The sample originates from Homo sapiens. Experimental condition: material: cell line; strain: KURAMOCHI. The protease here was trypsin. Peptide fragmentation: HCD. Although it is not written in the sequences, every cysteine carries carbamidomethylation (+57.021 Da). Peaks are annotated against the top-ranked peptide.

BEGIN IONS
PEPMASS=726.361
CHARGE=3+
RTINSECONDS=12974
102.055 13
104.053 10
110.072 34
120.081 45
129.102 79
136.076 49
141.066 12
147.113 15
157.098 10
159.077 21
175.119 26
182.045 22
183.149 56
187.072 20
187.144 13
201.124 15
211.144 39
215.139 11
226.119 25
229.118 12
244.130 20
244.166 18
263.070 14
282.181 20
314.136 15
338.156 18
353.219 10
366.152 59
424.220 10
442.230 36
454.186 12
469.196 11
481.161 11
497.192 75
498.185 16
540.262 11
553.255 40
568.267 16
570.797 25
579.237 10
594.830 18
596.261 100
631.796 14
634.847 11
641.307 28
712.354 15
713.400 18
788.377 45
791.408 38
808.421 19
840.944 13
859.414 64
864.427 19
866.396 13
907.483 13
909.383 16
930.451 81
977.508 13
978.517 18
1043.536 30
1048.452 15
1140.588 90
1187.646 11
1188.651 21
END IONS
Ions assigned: 175.119 is y1, 540.262 is y4, 641.307 is y5, 788.377 is y6, 859.414 is y7, 930.451 is y8, 1043.536 is y9, 1140.588 is y10, 570.797 is y10++, 634.847 is y11++, 791.408 is y14++, 840.944 is y15++, 366.152 is b4, 497.192 is b5, 596.261 is b6, 909.383 is b9, 338.156 is b7-H2O++, 469.196 is a5, 568.267 is a6, 183.149 is int. PL-CO, 211.144 is int. PL, 244.130 is int. DK, 282.181 is int. PLA, 314.136 is int. PTD, 353.219 is int. PLAA, 442.230 is int. PTDK, 104.053 is Imm-M, 110.072 is Imm-H, 120.081 is Imm-F
Best hit: [Carbamyl]-GAGHMVPTDKPLAAFTMFSR (secure)
PTMs: carbamylation on the N-terminus
Molecular formula: C96H149N27O27S2
Protein's organism: Homo sapiens
Precursor neutral mass: 2176.061 Da